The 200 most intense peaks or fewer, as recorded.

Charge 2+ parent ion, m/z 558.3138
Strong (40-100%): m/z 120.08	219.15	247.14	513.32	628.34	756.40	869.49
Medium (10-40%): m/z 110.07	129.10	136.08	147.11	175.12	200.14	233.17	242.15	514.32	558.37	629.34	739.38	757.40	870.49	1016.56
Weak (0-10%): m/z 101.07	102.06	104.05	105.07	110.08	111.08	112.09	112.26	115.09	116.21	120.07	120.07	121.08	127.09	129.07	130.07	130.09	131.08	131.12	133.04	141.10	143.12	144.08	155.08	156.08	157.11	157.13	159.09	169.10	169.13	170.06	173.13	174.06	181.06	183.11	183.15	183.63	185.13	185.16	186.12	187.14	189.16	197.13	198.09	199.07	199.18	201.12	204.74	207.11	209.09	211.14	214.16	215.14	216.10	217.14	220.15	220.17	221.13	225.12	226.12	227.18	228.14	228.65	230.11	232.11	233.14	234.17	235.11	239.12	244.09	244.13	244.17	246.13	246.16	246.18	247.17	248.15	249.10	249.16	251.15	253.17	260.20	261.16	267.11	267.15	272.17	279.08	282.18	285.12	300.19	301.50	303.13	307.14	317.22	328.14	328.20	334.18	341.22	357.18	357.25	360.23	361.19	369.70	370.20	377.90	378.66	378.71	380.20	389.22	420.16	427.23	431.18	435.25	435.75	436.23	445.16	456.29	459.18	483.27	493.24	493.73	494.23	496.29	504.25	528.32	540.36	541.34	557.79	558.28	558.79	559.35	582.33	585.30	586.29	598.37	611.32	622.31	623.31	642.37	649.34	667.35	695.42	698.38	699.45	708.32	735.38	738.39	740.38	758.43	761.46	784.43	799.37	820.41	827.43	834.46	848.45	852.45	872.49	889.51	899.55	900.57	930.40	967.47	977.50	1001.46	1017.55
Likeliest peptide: VFLQDGPLAR, probability 99%
Modifications: none
Formula: C51H82N14O14
Calculated mass: 1114.6135 Da
Mass error: -0.4 ppm
Bonds covered: 8 of 9
Residues the ladder does not order: P7-L8
Interpreted peaks:
175.12: y1
246.16: y2
456.29: y4
513.32: y5
628.34: y6
756.40: y7
378.71: y7^2+
869.49: y8
435.25: y8^2+
1016.56: y9
247.14: b2
360.23: b3
157.11: y1-H2O
496.29: y5-NH3
611.32: y6-NH3
738.39: y7-H2O
369.70: y7-H2O^2+
585.30: b5-H2O
739.38: b7-H2O
219.15: a2
127.09: internal GP-CO
155.08: internal GP
157.13: internal LA-CO
183.15: internal PL-CO
185.13: internal LA
211.14: internal PL
214.16: internal LQ-CO
216.10: internal QD-CO
233.17: internal FL-CO
242.15: internal LQ
244.09: internal QD
261.16: internal FL
282.18: internal PLA
357.18: internal LQD
389.22: internal FLQ
504.25: internal FLQD
101.07: immonium Q
112.09: immonium R-NH3
120.08: immonium F
121.08: immonium F 13C
220.15: a2 13C
234.17: internal FL-CO 13C
248.15: b2 13C
370.20: y7-H2O^2+ 13C
435.75: y8^2+ 13C
514.32: y5 13C
629.34: y6 13C
740.38: b7-H2O 13C
757.40: y7 13C
870.49: y8 13C

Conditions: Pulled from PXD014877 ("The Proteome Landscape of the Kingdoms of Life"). Conditions of this sample: organism: Gallus gallus; fraction: high-pH fraction 7. Enzyme used for proteolysis: trypsin. Fragmentation by HCD; spectra measured on Q Exactive.